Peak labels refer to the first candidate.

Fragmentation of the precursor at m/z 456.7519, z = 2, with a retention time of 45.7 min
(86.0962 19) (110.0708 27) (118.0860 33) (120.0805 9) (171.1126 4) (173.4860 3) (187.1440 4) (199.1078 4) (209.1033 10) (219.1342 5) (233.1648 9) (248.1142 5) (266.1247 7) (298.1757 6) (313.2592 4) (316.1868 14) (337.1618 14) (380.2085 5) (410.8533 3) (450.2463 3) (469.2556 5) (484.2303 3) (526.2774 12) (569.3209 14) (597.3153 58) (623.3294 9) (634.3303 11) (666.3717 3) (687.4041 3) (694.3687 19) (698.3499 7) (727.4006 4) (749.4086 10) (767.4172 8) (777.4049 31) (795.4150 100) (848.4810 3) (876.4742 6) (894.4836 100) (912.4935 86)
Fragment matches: y1 at 118.09; y2 at 219.13; y3 at 316.19; b4 at 469.26; b5 at 526.28; b6 at 597.32; b7 at 694.37; b8 at 795.42; y3-H2O at 298.18; y7-H2O at 634.33; b3-H2O at 380.21; b8-H2O at 777.40; a2 at 233.16; a6 at 569.32; a7 at 666.37; a8 at 767.42; prec at 912.49; internal PT-CO at 171.11; internal PT at 199.11; internal HA at 209.10; internal HAG at 266.12; internal HAGA at 337.16; immonium L/I at 86.10; immonium H at 110.07; immonium F at 120.08
Call: FIHAGAPTV (0.99)
Molecular formula: C43H65N11O11 | Monoisotopic mass: 911.4865 Da | Precursor error: +3.0 ppm | Share of listed intensity explained: 75% | Backbone bonds with an ion: 5 of 8 | Protein match: Zinc finger protein 644 (ZNF644, Q9H582) | Position in protein: 95-103 | Observed mass: 911.489 Da

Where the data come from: Organism(s): Homo sapiens. Experimental condition: run type: fraction series; strain: SK-N-MC expressing HLA-A*02:01; material: cells; health: Ewing sarcoma; treatment: untreated; extract: HLA class I peptides (bb7.2 immunoprecipitation); fraction: 6. Protease digestion: not performed. Data acquired on Orbitrap Fusion.